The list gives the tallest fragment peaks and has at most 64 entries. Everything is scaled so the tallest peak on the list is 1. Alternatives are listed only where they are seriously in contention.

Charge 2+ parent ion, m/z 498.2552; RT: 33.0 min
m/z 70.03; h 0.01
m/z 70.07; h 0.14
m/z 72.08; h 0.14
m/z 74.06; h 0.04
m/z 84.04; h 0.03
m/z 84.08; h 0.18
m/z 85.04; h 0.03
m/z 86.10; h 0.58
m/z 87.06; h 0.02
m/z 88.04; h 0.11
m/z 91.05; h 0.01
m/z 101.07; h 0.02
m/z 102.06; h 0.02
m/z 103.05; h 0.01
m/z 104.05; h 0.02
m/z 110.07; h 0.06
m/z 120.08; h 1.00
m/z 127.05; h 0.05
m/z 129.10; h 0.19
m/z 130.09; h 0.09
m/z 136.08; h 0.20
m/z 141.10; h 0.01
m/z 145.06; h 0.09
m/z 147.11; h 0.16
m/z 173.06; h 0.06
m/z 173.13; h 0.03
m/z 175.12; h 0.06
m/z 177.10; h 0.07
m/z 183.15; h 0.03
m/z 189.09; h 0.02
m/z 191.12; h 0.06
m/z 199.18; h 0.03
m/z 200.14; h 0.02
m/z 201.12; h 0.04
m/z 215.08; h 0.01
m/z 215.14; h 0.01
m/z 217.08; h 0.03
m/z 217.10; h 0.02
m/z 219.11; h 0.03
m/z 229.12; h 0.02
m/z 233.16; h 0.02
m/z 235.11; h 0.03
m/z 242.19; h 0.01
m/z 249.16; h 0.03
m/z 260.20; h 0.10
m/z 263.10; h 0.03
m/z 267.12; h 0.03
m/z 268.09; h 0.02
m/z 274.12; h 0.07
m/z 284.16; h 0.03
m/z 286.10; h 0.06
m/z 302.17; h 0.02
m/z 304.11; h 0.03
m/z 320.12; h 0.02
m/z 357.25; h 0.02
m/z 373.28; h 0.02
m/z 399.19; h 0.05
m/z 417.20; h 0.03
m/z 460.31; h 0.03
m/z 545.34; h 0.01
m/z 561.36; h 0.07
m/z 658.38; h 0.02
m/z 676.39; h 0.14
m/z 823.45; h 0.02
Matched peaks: 74.06 imm(T); 84.08 imm(K-17); 86.10 imm(L/I); 88.04 a1; 120.08 imm(F); 129.10 y1-18; 130.09 y1-17; 145.06 a2; 147.11 y1; 173.06 b2; 173.13 int(SL-28); 189.09 int(TS); 201.12 int(SL); 217.08 int(DT); 235.11 int(FD-28); 242.19 y2-18; 260.20 y2; 263.10 int(FD); 284.16 int(TSL-18); 286.10 int(DTS-18); 302.17 int(TSL); 304.11 int(DTS); 320.12 b3; 373.28 y3; 417.20 int(DTSL); 460.31 y4; 561.36 y5; 658.38 y6-18; 676.39 y6; 823.45 y7
Candidate sequences:
- DGFDTSLLK [99%]
Molecular formula: C44H70N10O16 | Matched intensity: 70% | Cleavages seen: 7 of 8 | From protein: MI domain-containing protein (PF3D7_1411500, Q8ILY0) | Residues: 153-161 | Species: Plasmodium falciparum | Stretches of unproven order: D1-G2

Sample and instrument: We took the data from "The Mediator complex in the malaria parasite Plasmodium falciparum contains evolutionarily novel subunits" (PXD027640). Source organism: Plasmodium falciparum 3D7. Sample conditions: strain: 3D7; genotype: PfMed31 HA-tagged; treatment: bait: PfMed31-HA. The proteins had been digested by trypsin. Which instrument? Q Exactive.